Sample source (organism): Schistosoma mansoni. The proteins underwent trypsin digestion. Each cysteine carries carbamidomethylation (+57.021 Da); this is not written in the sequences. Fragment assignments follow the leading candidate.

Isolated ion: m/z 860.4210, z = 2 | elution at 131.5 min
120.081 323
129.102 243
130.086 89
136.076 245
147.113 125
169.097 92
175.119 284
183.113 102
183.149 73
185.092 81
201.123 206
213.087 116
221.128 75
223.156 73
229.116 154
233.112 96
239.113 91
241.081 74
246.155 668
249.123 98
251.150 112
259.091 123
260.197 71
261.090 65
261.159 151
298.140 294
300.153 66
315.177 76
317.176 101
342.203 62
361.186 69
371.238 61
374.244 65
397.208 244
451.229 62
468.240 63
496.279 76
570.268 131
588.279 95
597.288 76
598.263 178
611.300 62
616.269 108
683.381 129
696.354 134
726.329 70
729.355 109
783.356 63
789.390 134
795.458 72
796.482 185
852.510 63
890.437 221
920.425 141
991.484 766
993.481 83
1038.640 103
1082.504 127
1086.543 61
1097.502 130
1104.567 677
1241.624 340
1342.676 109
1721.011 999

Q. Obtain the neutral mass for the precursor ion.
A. Taking the proton mass 1.00728 off the m/z and then multiplying by 2 gives 1718.827 Da.

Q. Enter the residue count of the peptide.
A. Peptide length = 14 residues.

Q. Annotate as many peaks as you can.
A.
y1 +R 175.119
y2 +A 246.155
y3 +D 361.186
y6 +WLE 789.390
y7 +T 890.437
y8 +T 991.484
y9 +L 1104.567
y10 +H 1241.624
y11 +T 1342.676
b5 616.269
b6 +L 729.355
b2-H2O 213.087
b5-H2O 598.263
a5 588.279
immonium F 120.081

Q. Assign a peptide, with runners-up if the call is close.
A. ETFTHLTTWLEDAR
Posterior probability: 99%